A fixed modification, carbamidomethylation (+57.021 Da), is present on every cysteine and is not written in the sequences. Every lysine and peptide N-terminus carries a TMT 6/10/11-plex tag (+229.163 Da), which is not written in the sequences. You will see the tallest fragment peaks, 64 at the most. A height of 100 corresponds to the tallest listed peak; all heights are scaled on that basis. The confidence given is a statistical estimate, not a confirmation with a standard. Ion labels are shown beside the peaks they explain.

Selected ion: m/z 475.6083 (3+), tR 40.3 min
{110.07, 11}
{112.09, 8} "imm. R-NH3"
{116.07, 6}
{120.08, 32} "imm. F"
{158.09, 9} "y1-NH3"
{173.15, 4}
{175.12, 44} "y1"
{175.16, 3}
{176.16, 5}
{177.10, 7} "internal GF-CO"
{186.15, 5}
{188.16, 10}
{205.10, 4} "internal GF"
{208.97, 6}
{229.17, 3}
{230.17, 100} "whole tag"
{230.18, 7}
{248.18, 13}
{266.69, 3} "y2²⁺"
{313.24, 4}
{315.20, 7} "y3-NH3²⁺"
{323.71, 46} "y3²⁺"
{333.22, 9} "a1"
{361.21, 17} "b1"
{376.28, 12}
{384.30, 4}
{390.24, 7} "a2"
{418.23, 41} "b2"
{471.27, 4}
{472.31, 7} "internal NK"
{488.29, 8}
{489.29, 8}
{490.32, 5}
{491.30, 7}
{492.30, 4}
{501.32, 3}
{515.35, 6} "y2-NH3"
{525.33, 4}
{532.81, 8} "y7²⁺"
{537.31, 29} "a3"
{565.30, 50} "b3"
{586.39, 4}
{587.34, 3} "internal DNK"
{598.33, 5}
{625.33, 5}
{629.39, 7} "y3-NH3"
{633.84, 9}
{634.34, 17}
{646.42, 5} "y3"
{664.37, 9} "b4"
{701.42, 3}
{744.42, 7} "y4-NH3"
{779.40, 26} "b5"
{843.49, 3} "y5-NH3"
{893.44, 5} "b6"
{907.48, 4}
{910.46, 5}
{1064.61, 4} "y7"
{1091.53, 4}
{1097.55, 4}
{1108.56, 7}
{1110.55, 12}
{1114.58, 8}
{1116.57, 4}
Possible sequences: {"MGFVDNKR": "firm, 99%"}
Mods: only the fixed ones
Formula: C57[13C]8H107N15[15N]2O16S
Theoretical neutral mass: 1423.8011 Da
Explained intensity: 69%
Bond coverage: 7 of 7
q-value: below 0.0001
Neutral mass: 1423.803 Da
Residues the ladder does not order: none

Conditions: Sample source (organism): Homo sapiens. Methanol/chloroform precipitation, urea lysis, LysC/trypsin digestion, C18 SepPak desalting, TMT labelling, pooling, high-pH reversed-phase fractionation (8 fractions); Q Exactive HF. Experimental condition: run type: fraction series; material: cells; fraction: 6. Enzyme used for proteolysis: trypsin. Mass spectrometer Q Exactive HF, fragmentation HCD.